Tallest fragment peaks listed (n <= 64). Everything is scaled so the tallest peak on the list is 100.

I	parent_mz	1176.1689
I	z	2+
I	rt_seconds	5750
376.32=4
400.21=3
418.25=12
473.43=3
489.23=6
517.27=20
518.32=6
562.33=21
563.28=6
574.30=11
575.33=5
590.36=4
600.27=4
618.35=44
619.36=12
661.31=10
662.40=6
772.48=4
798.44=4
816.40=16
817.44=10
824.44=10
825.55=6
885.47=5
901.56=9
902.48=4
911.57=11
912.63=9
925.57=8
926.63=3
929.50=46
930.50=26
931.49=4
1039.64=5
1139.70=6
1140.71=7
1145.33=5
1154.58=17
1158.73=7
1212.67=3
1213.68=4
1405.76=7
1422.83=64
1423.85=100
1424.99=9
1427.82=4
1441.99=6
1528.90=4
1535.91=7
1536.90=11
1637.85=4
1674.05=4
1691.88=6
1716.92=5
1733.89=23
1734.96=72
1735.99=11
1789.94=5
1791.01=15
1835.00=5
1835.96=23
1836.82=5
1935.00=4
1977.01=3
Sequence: [TMT6plex]-STVTPTLPGETLTYVWK[TMT6plex]
P(correct): 0.99
Lower-ranked matches: none
Modified residues: a TMT 6/10/11-plex tag on the N-terminus and a TMT 6/10/11-plex tag on K17
Chemical formula: C104[13C]8H177N21[15N]2O31
Error: +1.8 ppm
Matched intensity: 53%
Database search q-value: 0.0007
Source protein: Ceruloplasmin (CP, P00450)
Protein positions: 844-860
Taxon: Homo sapiens
Precursor neutral mass: 2350.323 Da
Termini: one end was not made by the enzyme
Residues the ladder does not order: S1-T2, P5-T6, P8-E10, T11-L12
Fragment annotation: 376.32 -> y1+ | 400.21 -> b2-H2O+ | 418.25 -> b2+ | 489.23 -> a3+ | 517.27 -> b3+ | 518.32 -> b3+ iso1 | 562.33 -> y2+ | 563.28 -> y2+ iso1 | 590.36 -> a4+ | 600.27 -> b4-H2O+ | 618.35 -> b4+ | 619.36 -> b4+ iso1 | 661.31 -> y3+ | 798.44 -> b6-H2O+ | 816.40 -> b6+ | 817.44 -> b6+ iso1 | 824.44 -> y4+ | 825.55 -> y4+ iso1 | 901.56 -> a7+ | 911.57 -> b7-H2O+ | 925.57 -> y5+ | 926.63 -> y5+ iso1 | 929.50 -> b7+ | 930.50 -> b7+ iso1 | 1139.70 -> y7+ | 1212.67 -> b10+ | 1405.76 -> y10-NH3+ | 1422.83 -> y10+ | 1535.91 -> y11+ | 1716.92 -> y13-NH3+ | 1733.89 -> y13+ | 1789.94 -> b15+ | 1835.00 -> y14+

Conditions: Sample organism: Homo sapiens. Exploratory study of the host proteome in bronchoalveolar lavage fluid supernatant from tuberculosis patients, comparing active pretreatment TB cases with clinically cured patients at the end of standard 6-month therapy (one of whom later relapsed). All ten patient samples were multiplexed in a single TMT 10-plex set and fractionated into 10 fractions before LC-MS. Enzyme used for proteolysis: trypsin. The peptide ions were fragmented by CID; the mass spectrometer was Orbitrap Fusion Lumos. The fragment scans are low resolution (about ±0.5 m/z).